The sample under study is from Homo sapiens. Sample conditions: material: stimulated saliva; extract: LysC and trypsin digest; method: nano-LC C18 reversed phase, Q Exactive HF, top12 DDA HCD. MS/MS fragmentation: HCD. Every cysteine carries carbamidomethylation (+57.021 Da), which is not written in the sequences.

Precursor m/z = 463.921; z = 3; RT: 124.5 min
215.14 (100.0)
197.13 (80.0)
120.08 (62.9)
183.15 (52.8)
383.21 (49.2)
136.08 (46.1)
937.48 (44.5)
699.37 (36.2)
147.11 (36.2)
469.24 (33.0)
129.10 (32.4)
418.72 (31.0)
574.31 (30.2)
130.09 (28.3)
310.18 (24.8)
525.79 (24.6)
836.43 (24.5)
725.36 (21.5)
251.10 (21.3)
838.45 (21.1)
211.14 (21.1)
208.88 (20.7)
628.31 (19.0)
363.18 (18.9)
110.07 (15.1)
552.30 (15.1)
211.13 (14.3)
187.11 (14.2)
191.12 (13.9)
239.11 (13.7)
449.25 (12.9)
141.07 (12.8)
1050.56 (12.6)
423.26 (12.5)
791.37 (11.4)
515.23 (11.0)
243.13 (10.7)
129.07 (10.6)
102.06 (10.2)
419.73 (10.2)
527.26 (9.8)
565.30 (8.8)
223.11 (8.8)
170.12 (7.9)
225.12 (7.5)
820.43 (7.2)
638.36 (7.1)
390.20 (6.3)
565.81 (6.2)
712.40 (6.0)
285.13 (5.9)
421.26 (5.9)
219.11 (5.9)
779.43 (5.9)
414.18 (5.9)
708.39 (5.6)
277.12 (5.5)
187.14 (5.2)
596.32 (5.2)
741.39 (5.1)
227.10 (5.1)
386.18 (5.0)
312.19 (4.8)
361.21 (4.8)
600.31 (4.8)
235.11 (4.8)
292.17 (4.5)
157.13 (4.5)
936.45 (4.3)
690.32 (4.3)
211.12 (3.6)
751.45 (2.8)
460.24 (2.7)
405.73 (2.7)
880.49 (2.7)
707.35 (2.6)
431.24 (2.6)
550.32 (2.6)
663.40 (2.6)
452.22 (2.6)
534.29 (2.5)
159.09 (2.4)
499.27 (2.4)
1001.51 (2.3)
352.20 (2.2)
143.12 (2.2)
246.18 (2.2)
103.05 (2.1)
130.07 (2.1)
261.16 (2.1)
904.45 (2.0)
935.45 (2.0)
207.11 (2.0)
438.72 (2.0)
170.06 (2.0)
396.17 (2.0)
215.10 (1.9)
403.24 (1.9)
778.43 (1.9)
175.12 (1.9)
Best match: ELPLTHFELYK, probability 99%
Modifications: none | Protein: 26S proteasome regulatory subunit 6B (PSMC4, P43686) | Stretches of unproven order: E1-L2
Peak labels: 147.11 (y1); 310.18 (y2); 423.26 (y3); 552.30 (y4); 699.37 (y5); 836.43 (y6); 418.72 (y6++); 937.48 (y7); 469.24 (y7++); 1050.56 (y8); 525.79 (y8++); 574.31 (y9++); 383.21 (y9+++); 243.13 (b2); 838.45 (b7); 419.73 (b7++); 129.10 (y1-H2O); 130.09 (y1-NH3); 292.17 (y2-H2O); 534.29 (y4-H2O); 460.24 (y7-H2O++); 225.12 (b2-H2O); 820.43 (b7-H2O); 102.06 (a1); 215.14 (a2); 312.19 (a3); 183.15 (internal LP-CO); 211.12 (internal TH-CO); 211.14 (internal LP); 239.11 (internal TH); 277.12 (internal FE); 285.13 (internal HF); 352.20 (internal LTH); 386.18 (internal THF); 390.20 (internal FEL); 396.17 (internal HFE-H2O); 414.18 (internal HFE); 449.25 (internal PLTH); 499.27 (internal LTHF); 515.23 (internal THFE); 527.26 (internal HFEL); 596.32 (internal PLTHF); 725.36 (internal PLTHFE); 110.07 (imm. H); 120.08 (imm. F); 136.08 (imm. Y)